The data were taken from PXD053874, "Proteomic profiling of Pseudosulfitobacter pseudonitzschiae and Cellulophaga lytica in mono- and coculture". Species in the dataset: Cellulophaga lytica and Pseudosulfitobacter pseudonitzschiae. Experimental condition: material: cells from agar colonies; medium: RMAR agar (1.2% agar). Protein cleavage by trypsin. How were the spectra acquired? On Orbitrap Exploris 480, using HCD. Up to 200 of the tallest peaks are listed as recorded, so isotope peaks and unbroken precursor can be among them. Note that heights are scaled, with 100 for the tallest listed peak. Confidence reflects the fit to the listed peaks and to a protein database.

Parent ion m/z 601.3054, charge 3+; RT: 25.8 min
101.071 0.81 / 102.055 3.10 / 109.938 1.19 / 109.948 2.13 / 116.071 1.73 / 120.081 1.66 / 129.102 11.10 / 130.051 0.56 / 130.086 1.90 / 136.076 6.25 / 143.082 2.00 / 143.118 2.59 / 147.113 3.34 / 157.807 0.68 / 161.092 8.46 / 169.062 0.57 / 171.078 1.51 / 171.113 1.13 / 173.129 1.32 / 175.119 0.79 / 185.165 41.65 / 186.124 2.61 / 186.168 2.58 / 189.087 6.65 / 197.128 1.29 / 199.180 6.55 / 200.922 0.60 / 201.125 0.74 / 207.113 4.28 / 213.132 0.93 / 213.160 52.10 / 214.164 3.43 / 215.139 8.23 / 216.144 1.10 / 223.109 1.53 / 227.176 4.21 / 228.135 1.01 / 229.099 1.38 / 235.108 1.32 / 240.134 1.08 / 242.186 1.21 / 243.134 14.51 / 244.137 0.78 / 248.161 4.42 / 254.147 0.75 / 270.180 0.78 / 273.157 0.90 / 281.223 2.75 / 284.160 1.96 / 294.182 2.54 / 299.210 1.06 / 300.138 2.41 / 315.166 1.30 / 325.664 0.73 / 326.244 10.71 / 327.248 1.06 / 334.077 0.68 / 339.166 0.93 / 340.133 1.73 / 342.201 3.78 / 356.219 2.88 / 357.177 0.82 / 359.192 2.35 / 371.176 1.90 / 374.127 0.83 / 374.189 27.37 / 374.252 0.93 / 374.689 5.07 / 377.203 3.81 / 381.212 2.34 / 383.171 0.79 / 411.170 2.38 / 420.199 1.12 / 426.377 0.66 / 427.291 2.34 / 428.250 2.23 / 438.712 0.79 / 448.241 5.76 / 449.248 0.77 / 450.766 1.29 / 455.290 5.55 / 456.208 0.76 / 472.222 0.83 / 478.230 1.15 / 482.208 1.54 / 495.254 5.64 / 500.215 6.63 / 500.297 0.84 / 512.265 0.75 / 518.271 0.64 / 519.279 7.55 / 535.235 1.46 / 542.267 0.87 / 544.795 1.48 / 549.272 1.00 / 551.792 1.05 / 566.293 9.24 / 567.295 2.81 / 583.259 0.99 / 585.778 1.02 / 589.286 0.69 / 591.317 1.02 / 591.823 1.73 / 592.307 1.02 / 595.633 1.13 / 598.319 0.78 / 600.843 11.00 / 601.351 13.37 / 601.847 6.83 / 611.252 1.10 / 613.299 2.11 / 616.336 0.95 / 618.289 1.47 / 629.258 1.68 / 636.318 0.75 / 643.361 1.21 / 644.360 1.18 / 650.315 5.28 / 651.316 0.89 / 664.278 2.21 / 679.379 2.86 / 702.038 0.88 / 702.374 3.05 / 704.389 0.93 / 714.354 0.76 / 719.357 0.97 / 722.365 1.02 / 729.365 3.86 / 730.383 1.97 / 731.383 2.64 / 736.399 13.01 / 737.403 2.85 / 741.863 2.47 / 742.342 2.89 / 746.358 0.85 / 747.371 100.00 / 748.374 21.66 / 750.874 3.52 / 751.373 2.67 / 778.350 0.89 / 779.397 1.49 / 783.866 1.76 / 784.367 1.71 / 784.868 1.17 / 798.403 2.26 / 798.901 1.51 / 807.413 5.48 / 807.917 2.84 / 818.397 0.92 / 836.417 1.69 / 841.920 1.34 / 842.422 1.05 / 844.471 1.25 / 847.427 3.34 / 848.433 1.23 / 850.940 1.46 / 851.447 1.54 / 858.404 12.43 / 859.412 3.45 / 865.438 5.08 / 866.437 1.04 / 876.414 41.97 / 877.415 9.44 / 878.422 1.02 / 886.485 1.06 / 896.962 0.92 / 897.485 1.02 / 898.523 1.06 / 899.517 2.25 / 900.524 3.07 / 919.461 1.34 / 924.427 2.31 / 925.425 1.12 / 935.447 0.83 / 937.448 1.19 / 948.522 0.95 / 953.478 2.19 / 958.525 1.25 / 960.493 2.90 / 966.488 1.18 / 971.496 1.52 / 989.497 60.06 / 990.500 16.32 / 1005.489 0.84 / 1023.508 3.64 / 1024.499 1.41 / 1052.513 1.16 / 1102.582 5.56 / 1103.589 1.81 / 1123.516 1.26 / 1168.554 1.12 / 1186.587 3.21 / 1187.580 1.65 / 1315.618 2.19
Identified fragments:
- y7, 736.399
- y1-H2O, 129.102
- y5, 566.293
- a2, 161.092
- b2, 189.087
- immonium Y, 136.076
- y4, 495.254
- y15++, 807.413
- y8, 865.438
- y10, 1023.508
- y14++, 750.874
- y1, 147.113
- y8-H2O, 847.427
- y11, 1186.587
- immonium E, 102.055
- y14-NH3++, 742.342
- y6, 679.379
- y7 13C, 737.403
- y15++ 13C, 807.917
- y5 13C, 567.295
- y14++ 13C, 751.373
- y2, 294.182
- y14-H2O++, 741.863
- b4, 359.192
- y3, 381.212
- y15-H2O++, 798.403
- y12, 1315.618
- b3-H2O, 284.160
- y1-NH3, 130.086
- b8, 836.417
- immonium F, 120.081
- y16++ 13C, 851.447
- b2-H2O, 171.078
- y15-H2O++ 13C, 798.901
- b7, 779.397
- y16++, 850.940
- b9-H2O, 919.461
- y16-H2O++, 841.920
- b11, 1123.516
- y8-H2O 13C, 848.433
- b9, 937.448
- y9, 966.488
- y4-NH3, 478.230
- prec-NH3+++, 595.633
- y11-H2O, 1168.554
- y16-H2O++ 13C, 842.422
- y8 13C, 866.437
- y13++, 722.365
- y5-NH3, 549.272
- b6, 616.336
- b8-H2O, 818.397
- b15-NH3++, 746.358
- y10-H2O, 1005.489
- b6-H2O, 598.319
- y10++, 512.265
Likeliest peptide: TSLGKEYGTEGLANSFK
Estimated probability: 99%
Share of listed intensity explained: 19% | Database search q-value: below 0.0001 | Observed mass: 1800.894 Da | Order not shown by the fragments: none